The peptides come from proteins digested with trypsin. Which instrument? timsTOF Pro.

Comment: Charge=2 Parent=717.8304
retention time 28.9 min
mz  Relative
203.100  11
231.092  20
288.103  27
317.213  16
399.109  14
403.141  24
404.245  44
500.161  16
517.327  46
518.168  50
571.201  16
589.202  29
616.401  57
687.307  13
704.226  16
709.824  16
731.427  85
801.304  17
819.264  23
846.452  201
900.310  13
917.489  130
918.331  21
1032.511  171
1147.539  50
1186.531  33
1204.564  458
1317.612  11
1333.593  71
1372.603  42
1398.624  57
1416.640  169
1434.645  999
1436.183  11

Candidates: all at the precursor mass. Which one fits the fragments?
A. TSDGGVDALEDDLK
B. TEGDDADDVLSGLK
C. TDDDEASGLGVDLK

Option B.

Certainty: 99%
Peak labels: a2+ at 203.10, b2+ at 231.09, y3+ at 317.21, b4+ at 403.14, y4+ at 404.25, b5-H2O+ at 500.16, y5+ at 517.33, b5+ at 518.17, b6-H2O+ at 571.20, b6+ at 589.20, y6+ at 616.40, b7+ at 704.23, y7+ at 731.43, b8+ at 819.26, y8+ at 846.45, b9-H2O+ at 900.31, y9+ at 917.49, b9+ at 918.33, y10+ at 1032.51, y11+ at 1147.54, y12-H2O+ at 1186.53, y12+ at 1204.56, y13+ at 1333.59, precursor+ at 1434.65